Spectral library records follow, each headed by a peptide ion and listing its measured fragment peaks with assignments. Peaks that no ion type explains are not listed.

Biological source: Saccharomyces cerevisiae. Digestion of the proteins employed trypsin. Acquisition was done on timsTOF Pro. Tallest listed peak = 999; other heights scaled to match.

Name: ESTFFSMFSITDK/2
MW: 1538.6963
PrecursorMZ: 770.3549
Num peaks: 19
300.115 198 b3-H2O
318.127 58 b3
363.186 240 y3
437.203 98 a4
447.184 435 b4-H2O
458.260 313 y4-H2O
465.198 125 b4
476.273 178 y4
563.302 359 y5
594.248 205 b5-H2O
612.261 88 b5
653.303 73 y11-H2O^2
681.279 103 b6-H2O
705.834 103 y12^2
710.370 510 y6
841.406 83 y7
928.440 999 y8
1075.514 108 y9
1539.708 479 prec
Certainty: 99%

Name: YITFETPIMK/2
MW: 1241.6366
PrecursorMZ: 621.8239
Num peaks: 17
249.160 710 a2
277.153 449 b2
360.194 98 b3-H2O
378.167 183 int(TFE)
378.201 181 b3
483.749 115 y8^2
488.285 471 y4
531.287 88 y9-H2O^2
571.331 60 y5-H2O
589.336 370 y5
612.817 141 prec-H2O^2
700.364 38 y6-H2O
718.372 484 y6
755.359 39 b6
834.402 50 b7-H2O
865.446 497 y7
966.491 999 y8
Certainty: 99%

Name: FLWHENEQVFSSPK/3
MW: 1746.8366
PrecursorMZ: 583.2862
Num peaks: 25
233.163 47 a2
283.149 40 y5^2
324.144 184 int(WH)
331.194 92 y3
400.220 54 y4-H2O
418.228 104 y4
437.229 43 int(LWH)
452.728 30 y8-NH3^2
510.194 42 int(HENE)
565.296 999 y5
567.229 67 int(WHEN)
577.611 39 prec-NH3^3
651.310 157 y11^2
651.806 172 y11^2 iso1
664.365 521 y6
713.337 132 b5
775.395 122 y7-NH3
792.426 121 y7
827.387 76 b6
956.424 445 b7
1084.482 134 b8
1284.581 79 y11-NH3
1470.667 199 y12-NH3
1487.688 516 y12
1600.771 154 y13
Certainty: 99%